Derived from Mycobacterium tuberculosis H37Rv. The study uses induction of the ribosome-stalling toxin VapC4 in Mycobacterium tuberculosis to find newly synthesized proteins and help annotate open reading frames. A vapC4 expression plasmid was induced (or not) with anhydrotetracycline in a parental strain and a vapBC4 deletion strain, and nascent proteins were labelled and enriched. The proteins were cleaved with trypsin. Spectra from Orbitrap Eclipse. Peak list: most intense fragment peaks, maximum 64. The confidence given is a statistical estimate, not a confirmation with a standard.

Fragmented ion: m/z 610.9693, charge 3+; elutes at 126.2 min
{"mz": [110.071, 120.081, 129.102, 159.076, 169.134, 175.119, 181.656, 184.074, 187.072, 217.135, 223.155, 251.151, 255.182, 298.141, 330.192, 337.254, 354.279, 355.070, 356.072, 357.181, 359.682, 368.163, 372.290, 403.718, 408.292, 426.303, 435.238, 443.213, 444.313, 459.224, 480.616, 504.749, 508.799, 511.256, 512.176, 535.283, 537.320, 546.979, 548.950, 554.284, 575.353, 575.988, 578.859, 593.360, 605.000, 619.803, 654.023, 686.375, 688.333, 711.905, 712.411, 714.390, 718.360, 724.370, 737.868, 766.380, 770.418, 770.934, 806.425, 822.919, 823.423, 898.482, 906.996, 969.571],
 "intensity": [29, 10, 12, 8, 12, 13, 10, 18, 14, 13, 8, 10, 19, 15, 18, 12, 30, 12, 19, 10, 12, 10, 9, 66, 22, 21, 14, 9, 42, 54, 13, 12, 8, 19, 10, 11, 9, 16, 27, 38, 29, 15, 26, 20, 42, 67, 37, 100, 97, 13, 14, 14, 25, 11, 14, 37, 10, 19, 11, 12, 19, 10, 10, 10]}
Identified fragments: 175.12 y(1) +R | 435.24 y(3) +PY | 806.43 y(7) | 403.72 y(7)++ | 504.75 y(9)++ +SD | 554.28 y(10)++ +V | 619.80 y(11)++ +M | 688.33 y(12)++ +H | 737.87 y(13)++ +V | 766.38 y(14)++ +G | 511.26 y(14)+++ | 822.92 y(15)++ +L | 548.95 y(15)+++ | 187.07 b(2) +GE | 357.18 b(4) +LG | 823.42 b(8) | 159.08 a(2) | 110.07 Imm-H
Top candidate: GELGVHMVSDGGTRPYR
Probability correct: 99%
PTMs: none | Molecular formula: C77H123N25O25S | Calculated mass: 1829.8843 Da | Precursor error: +1.0 ppm | Matched intensity: 37% | Backbone bonds with an ion: 10 of 16 | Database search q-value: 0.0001 | Taxon: Mycobacterium tuberculosis | Precursor neutral mass: 1829.886 Da | Order taken from the database: G1-E2, S9-D10, G11-R14, P15-Y16